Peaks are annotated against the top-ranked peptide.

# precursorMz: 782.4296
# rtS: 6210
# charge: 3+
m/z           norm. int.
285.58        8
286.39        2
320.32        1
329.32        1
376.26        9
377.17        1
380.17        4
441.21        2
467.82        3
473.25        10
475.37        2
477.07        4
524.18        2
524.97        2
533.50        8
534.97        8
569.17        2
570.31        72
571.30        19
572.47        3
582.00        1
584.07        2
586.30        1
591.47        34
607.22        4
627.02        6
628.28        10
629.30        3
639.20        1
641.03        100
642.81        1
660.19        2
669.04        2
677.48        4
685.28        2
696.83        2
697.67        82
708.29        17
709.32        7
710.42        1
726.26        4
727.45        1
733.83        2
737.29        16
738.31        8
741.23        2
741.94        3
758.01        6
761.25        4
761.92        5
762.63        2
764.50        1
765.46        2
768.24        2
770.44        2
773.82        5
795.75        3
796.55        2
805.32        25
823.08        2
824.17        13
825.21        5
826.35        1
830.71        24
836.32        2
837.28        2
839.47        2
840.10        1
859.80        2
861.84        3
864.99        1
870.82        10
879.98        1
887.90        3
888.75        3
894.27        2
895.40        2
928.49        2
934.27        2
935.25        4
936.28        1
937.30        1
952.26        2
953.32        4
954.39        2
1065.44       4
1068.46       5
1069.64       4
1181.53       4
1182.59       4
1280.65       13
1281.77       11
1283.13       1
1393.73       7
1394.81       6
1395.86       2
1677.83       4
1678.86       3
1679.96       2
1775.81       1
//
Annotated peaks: y1 +K[+229.1629] 376.26; y2 +P 473.25; y3 +P 570.31; y3(2+) 285.58; y4 +S[+79.9663] 737.29; y5 +S 824.17; y6 +Q 952.26; y7 +I 1065.44; y7(2+) 533.50; b4 628.28; b8 1068.46; b8(2+) 534.97; b9 +L 1181.53; b9(2+) 591.47; b10 +V 1280.65; b10(2+) 641.03; b11(2+) +I 697.67; b13(2+) +QS 805.32; b14 +S[+79.9663] 1775.81; y5-H3PO4 726.26; b14-H3PO4 1677.83; b15-H3PO4(2+) 887.90; y1 M+1 377.17; y3 M+1 571.30; b4 M+1 629.30; y5-H3PO4 M+1 727.45; y4 M+1 738.31; y5 M+1 825.21; b8 M+1 1069.64; b9 M+1 1182.59; b10 M+1 1281.77; b14-H3PO4 M+1 1678.86
Shortlist:
  [+229.1629]-GLDIPEVDLVIQSS[+79.9663]PPK[+229.1629] (95%)
PTMs: a TMT 6/10/11-plex tag on the N-terminus, phosphorylation on S14 and a TMT 6/10/11-plex tag on K17
Mass error: -1.2 ppm
Bond coverage: 10 of 16
Protein's organism: Homo sapiens

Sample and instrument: The origin of the sample is Homo sapiens. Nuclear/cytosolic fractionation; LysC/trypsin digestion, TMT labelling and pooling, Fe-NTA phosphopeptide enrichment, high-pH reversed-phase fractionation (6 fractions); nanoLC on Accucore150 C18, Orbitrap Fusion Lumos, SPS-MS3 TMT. The sample: strain: HEK293T; material: cells; extract: phosphopeptide enrichment (Fe-NTA); fraction: 6. The proteins underwent trypsin digestion. For these measurements the instrument was Orbitrap Fusion Lumos and fragmentation was done by CID. Expect fragment mass errors of up to 0.5 m/z.